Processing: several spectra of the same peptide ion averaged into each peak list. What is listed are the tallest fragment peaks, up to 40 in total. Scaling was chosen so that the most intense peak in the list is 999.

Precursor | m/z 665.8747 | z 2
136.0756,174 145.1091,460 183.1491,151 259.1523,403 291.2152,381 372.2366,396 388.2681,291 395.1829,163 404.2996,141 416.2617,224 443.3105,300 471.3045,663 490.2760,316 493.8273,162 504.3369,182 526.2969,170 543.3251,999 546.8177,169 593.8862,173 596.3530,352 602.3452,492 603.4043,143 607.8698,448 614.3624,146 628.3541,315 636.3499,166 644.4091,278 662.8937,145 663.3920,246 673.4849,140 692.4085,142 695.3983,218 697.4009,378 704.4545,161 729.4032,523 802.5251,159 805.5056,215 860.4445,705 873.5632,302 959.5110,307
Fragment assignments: 543.3251 -> y5, 729.4032 -> y6 +W, 860.4445 -> y7 +M, 959.5110 -> y8 +V, 259.1523 -> b1 +[+144.1021]-N, 372.2366 -> b2 +L, 471.3045 -> b3 +V, 602.3452 -> b4 +M, 526.2969 -> y5-NH3, 443.3105 -> a3, 145.1091 -> tag ion
Leading candidate: [+144.1021]-NLVMWPIASR
Posterior probability: 99%
Calculated mass: 1329.7349 Da | Matched intensity: 46% | Order taken from the database: P6-R10

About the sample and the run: Species: Plasmodium falciparum. Note that fragmentation was by HCD.